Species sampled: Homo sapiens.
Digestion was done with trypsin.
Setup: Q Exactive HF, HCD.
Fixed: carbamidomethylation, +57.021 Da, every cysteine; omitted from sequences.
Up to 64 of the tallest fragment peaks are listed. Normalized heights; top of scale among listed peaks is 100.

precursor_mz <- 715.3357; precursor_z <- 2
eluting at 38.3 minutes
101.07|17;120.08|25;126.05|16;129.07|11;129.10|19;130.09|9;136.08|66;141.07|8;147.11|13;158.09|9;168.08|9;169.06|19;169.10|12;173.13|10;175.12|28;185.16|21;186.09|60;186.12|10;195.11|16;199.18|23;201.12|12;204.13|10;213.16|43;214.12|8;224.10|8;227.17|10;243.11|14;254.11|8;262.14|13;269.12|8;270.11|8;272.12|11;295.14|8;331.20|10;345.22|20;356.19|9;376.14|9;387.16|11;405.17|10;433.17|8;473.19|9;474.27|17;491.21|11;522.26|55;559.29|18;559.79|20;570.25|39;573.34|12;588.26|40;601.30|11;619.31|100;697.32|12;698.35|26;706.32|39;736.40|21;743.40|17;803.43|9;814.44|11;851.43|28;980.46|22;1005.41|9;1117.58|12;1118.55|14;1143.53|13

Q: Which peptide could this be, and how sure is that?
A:
1. QGTYEDYVEGLR: very high, 99%

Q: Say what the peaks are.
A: a1 = 101.07 | Y immonium = 136.08 | a2 = 158.09 | b2-H2O = 168.08 | b2-NH3 = 169.06 | y1 = 175.12 | b2 = 186.09 | b3-H2O = 269.12 | b3-NH3 = 270.11 | y3 = 345.22 | b4-NH3 = 433.17 | y4 = 474.27 | y5 = 573.34 | parent-H2O++ = 706.32 | y6 = 736.40 | y7 = 851.43 | y8 = 980.46 | y9 = 1143.53